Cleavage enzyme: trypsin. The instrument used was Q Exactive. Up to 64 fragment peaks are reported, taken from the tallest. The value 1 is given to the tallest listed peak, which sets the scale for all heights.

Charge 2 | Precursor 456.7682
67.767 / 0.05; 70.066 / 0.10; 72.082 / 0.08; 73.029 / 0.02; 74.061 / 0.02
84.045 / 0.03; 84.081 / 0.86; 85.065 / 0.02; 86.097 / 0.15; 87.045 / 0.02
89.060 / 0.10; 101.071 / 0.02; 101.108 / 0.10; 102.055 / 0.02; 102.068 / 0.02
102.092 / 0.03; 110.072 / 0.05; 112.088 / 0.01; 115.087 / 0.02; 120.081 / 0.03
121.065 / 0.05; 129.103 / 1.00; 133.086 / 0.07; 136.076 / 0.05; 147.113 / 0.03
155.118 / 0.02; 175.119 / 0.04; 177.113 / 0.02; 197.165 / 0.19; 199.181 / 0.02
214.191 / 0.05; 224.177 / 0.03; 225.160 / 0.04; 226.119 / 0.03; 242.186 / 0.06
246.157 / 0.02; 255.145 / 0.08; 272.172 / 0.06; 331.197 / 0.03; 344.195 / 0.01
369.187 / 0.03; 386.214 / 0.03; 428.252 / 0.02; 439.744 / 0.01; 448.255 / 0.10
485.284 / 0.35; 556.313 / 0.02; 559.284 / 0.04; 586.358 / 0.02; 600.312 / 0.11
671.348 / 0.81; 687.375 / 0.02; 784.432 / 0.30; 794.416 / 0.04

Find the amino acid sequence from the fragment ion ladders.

A neutral mass of 911.522 Da follows from the precursor at m/z 456.7682 with charge 2+.

The y-ion series, read from the C-terminus, with a start of 19.018 (water plus a proton):
y1 175.119: +156.101 = R
y2 272.172: +97.053 = P
y3 386.214: +114.042 = N
y4 485.284: +99.070 = V
y5 600.312: +115.028 = D
y6 671.348: +71.036 = A
y7 784.432: +113.084 = L/I
From the final y ion to the full peptide (MH+): 128.10 = K

Reading the b ions from the N-terminus, with a proton (1.007) as the start:
b2 242.186: +241.179 = a gap consistent with K + L/I
b ion 428.252: +186.066 = a gap consistent with W, or A + D, or E + G

KIADVNPR matches; calculated mass 911.519 Da. These steps cannot tell L from I.

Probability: 0.99
Fragment assignments:
- P immonium, 70.066
- V immonium, 72.082
- K-NH3 immonium, 84.081
- L/I immonium, 86.097
- a1, 101.108
- R-NH3 immonium, 112.088
- y1, 175.119
- a2, 214.191
- b2-H2O, 224.177
- b2-NH3, 225.160
- b2, 242.186
- y2-NH3, 255.145
- y2, 272.172
- y3-NH3, 369.187
- y3, 386.214
- b4, 428.252
- prec-NH3²⁺, 448.255
- y4, 485.284
- y5, 600.312
- y6, 671.348
- y7, 784.432